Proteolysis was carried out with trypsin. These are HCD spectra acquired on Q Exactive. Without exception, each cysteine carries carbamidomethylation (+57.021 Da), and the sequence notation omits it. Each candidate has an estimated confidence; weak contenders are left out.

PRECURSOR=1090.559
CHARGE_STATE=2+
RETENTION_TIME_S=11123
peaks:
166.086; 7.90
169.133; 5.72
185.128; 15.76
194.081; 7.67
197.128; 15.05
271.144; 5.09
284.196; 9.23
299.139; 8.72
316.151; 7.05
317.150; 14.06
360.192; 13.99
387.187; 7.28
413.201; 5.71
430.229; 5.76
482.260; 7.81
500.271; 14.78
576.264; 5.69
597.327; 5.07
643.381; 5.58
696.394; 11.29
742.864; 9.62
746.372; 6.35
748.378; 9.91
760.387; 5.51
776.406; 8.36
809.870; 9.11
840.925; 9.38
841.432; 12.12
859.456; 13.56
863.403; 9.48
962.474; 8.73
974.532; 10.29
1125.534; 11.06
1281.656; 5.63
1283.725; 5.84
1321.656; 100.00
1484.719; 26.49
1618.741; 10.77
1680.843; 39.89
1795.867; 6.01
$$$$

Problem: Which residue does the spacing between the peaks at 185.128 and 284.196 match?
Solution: A difference of 99.068 is observed; it matches valine (V), residue mass 99.068.

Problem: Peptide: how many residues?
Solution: A total of 20 residues.

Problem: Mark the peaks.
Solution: 748.378 (y7); 863.403 (y8); 962.474 (y9); 1125.534 (y10); 1321.656 (y12); 1484.719 (y13); 742.864 (y13^2); 1680.843 (y15); 840.925 (y15^2); 1795.867 (y16); 185.128 (b2); 284.196 (b3); 500.271 (b5); 597.327 (b6); 696.394 (b7); 859.456 (b8); 482.260 (b5-H2O); 169.133 (int(PV-CO)); 197.128 (int(PV)); 316.151 (int(VTD)); 360.192 (int(PVY)); 387.187 (int(AVTD)); 413.201 (int(VTDP)); 841.432 (y15^2+i)

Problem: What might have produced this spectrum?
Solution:
#1 IAVTDPVYPVYVDTNVMAGR, 99%

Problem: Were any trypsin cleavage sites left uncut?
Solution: No missed cleavages.